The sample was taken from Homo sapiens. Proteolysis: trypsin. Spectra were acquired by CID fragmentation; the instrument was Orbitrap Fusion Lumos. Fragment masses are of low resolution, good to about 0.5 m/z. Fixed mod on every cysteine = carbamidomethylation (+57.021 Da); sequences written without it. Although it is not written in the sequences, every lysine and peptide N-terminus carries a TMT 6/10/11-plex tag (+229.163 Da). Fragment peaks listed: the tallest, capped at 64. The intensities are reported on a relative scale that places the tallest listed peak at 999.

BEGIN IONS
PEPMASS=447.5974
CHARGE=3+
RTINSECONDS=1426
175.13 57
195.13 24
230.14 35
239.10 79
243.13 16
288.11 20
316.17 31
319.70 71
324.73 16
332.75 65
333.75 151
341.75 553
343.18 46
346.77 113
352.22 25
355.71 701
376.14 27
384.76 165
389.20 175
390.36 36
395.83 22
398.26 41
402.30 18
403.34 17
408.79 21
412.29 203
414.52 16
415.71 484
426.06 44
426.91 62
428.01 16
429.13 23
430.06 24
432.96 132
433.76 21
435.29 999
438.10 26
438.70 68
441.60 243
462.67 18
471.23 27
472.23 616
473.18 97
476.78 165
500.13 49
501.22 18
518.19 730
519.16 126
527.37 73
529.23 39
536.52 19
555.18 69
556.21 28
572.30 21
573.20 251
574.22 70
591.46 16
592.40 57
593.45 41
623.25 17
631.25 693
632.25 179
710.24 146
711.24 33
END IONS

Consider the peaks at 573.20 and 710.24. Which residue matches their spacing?
Delta = 137.04; match: histidine (H) (residue mass 137.06).

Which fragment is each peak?
175.13: y1
316.17: y5 2+
333.75: y8 3+
343.18: b1
346.77: b4-H2O 2+
355.71: b4 2+
384.76: y6 2+
389.20: y3
390.36: y3 13C
412.29: b5 2+
435.29: y7 2+
441.60: prec-H2O 3+
472.23: b2
473.18: b2 13C
476.78: b6 2+
518.19: y4
519.16: y4 13C
527.37: b7 2+
573.20: b3
574.22: b3 13C
631.25: y5
632.25: y5 13C
710.24: b4
711.24: b4 13C

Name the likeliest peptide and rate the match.
LETHLETIR
Conf.: confident
Also possible: none

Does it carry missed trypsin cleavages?
Zero missed sites.

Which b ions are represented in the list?
b1, b2, b3, b4, b5, b6 and b7.